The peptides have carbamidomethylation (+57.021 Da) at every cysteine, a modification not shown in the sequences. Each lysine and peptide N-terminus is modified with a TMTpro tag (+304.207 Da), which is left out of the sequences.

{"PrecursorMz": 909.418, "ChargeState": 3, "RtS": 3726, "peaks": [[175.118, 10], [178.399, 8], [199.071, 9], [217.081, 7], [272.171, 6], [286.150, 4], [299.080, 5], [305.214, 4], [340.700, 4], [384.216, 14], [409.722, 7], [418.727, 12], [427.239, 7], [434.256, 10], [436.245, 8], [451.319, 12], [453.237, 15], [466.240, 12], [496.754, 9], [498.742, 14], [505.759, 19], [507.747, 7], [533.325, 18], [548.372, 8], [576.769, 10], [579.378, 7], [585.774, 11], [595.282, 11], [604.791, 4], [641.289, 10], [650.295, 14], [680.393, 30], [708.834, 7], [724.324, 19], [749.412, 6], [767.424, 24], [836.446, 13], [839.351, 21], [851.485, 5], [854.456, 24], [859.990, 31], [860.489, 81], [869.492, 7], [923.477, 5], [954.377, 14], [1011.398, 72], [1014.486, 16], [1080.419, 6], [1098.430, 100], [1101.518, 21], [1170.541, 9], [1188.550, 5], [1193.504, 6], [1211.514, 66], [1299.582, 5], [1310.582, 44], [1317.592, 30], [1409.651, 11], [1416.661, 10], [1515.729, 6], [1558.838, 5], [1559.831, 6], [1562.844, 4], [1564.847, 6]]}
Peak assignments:
ion	m/z
y1	175.118
y3	466.240
y4	595.282
y5	724.324
y6	839.351
y7	954.377
y8	1011.398
y9	1098.430
y10	1211.514
y11	1310.582
y12	1409.651
b1	434.256
b2	533.325
b3	680.393
b4	767.424
b5	854.456
b6	1014.486
b7	1101.518
b8	1188.550
b9	1317.592
b10	1416.661
b11	1515.729
y2-NH3	286.150
y9-H2O	1080.419
y10-H2O	1193.504
b4-H2O	749.412
b5-H2O	836.446
b8-H2O	1170.541
b9-H2O	1299.582
internal SE-H2O	199.071
internal SE	217.081
tag ion	305.214
ID: EVFSSCSSEVVLSGDDEEYQR [firm]
Formula: C108[13C]7H177N27[15N]2O45S | Share of listed intensity explained: 64% | Backbone bonds with an ion: 19 of 20 | Protein match: Neuroblast differentiation-associated protein AHNAK (AHNAK, Q09666) | Protein's organism: Homo sapiens | Residues whose order the peaks leave open: Y19-Q20

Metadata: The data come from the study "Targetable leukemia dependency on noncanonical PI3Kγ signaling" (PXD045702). Derived from Homo sapiens. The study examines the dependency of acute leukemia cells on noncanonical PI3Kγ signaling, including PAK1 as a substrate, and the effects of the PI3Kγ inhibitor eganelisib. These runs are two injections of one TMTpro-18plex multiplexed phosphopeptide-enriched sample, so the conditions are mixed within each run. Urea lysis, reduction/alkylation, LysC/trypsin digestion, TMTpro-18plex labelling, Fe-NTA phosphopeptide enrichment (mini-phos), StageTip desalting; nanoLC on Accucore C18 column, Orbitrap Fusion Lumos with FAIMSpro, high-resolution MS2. Sample details: extract: phosphopeptide enrichment (Fe-NTA). Digestion: trypsin. The peptide ions were fragmented by HCD; the mass spectrometer was Orbitrap Fusion Lumos.